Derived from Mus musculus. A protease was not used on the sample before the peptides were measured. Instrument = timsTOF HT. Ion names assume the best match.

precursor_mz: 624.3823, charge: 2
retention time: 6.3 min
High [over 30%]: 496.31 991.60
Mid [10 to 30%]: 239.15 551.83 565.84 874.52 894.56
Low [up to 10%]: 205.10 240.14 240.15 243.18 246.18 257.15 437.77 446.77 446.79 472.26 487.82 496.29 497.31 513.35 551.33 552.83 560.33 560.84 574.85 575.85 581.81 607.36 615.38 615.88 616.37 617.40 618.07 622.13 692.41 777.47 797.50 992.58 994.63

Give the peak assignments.
y2 +KV = 246.18, y5 +PVA = 513.35, y7 +QR = 797.50, y8 +P = 894.56, y9 +P = 991.60, y9 2+ = 496.31, y10 2+ +Q = 560.33, b10 2+ = 565.84, y10-NH3 2+ = 551.83, b2-H2O = 239.15, b2-NH3 = 240.14, precursor-H2O 2+ = 615.38, precursor-NH3 2+ = 615.88

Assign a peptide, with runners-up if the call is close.
  KQPPQRPVAKV, probability 0.99